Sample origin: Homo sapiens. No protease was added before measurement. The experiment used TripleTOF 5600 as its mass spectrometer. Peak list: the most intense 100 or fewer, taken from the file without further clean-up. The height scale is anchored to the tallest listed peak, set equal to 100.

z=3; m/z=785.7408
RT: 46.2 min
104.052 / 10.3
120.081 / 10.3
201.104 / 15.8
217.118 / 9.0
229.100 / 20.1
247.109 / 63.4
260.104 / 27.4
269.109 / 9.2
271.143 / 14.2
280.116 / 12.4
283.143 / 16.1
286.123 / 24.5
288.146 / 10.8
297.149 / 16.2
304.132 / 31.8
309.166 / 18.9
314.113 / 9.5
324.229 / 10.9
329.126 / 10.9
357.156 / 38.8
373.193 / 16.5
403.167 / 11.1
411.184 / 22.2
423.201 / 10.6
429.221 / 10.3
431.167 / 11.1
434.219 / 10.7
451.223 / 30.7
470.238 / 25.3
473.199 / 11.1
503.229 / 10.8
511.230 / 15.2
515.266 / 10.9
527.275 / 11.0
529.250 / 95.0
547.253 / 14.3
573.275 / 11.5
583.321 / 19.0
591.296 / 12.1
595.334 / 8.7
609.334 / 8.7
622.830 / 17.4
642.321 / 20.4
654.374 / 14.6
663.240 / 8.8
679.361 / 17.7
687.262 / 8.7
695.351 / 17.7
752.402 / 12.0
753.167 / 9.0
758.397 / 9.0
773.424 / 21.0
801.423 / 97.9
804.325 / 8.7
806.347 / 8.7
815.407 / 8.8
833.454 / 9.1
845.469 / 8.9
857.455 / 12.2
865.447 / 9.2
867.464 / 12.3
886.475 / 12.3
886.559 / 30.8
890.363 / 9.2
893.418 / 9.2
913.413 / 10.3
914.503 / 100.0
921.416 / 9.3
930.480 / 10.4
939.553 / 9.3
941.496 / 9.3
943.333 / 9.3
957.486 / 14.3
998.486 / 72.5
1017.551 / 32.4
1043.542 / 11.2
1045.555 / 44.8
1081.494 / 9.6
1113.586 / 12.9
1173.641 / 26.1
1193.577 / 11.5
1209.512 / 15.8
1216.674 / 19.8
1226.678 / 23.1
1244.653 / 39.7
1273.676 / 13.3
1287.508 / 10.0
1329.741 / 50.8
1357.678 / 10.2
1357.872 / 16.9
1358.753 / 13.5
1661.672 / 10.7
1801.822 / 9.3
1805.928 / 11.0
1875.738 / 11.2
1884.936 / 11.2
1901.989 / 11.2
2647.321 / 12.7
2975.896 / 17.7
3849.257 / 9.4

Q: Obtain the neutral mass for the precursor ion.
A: With 1.00728 as the proton mass, (m/z − 1.00728) × 3 = 2354.201 Da.

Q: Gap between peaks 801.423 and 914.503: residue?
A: For a gap of 113.080, the match is leucine or isoleucine (L/I), with residue mass 113.084.

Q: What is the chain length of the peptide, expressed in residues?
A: Its length is 22 residues.

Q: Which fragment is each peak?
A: y2 +PM = 247.109, y3 +G = 304.132, y5 +PQ = 529.250, y6 +L = 642.321, y10 = 998.486, b2 +MR = 288.146, b5 +MAT = 591.296, b7 +PL = 801.423, b8 +L = 914.503, b9 +M = 1045.555, b10 +Q = 1173.641, b11 +A = 1244.653, b11(2+) = 622.830, b12 +L = 1357.678, b12(2+) = 679.361, b16(2+) = 857.455, y2-H2O = 229.100, y3-H2O = 286.123, b4-NH3 = 473.199, b5-H2O = 573.275, b11-H2O = 1226.678, b19-H2O(2+) = 1017.551, a7 = 773.424, a12 = 1329.741, internal MGA = 260.104, internal PQG = 283.143, internal PLL = 324.229, internal LMQ = 373.193, internal PLLMQA = 654.374, Imm-M = 104.052

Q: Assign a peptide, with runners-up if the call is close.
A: {"MRMATPLLMQALPMGALPQGPM": 0.99}